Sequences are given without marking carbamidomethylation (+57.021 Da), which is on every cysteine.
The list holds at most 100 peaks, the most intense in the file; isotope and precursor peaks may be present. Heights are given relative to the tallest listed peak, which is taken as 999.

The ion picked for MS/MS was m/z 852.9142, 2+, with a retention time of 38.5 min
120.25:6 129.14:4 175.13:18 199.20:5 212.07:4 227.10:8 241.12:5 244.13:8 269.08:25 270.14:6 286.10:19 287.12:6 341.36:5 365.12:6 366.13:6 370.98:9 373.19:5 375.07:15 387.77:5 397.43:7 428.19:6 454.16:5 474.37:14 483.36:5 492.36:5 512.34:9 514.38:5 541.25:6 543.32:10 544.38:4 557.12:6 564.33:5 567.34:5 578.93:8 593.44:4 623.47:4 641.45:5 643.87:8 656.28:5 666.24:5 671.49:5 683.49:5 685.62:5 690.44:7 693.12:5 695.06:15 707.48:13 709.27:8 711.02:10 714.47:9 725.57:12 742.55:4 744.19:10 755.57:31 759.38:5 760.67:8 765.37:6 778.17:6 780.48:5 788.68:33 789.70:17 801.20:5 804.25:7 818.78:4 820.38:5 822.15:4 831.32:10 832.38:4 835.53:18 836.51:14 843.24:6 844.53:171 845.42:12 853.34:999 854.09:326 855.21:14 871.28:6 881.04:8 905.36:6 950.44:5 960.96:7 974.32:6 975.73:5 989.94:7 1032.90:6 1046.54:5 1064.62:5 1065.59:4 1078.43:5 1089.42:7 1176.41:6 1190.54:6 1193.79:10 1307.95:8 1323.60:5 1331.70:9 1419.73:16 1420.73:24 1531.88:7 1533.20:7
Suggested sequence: ERPEETQAFIEAER (confident)
Mods: none
Chemical formula: C72H113N21O27
Theoretical neutral mass: 1703.8115 Da
Mass error: +1.4 ppm
Matched intensity: 9%
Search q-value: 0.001
Precursor neutral mass: 1703.814 Da
Order not shown by the fragments: P3-E4, A8-E11, A12-E13
Ion assignments: 788.68 (y13++) | 269.08 (b2-NH3) | 286.10 (b2) | 175.13 (y1) | 835.53 (y7) | 1419.73 (y12) | 375.07 (y3) | 714.47 (a6) | 512.34 (b4) | 366.13 (b3-NH3) | 365.12 (b3-H2O) | 120.25 (Imm-F) | 1064.62 (y9) | 641.45 (b5) | 1046.54 (y9-H2O) | 742.55 (b6) | 1065.59 (y9 iso1)

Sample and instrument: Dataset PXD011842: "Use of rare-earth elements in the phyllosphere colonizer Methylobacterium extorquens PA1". Species sampled: Methylorubrum extorquens PA1. Conditions of this sample: strain: PA1; material: bacterial cells; setting: in planta (Arabidopsis thaliana phyllosphere). enzyme=trypsin. The fragmentation method was HCD, and the measurements were made on Orbitrap Fusion. Fragment masses are of low resolution, good to about 0.5 m/z.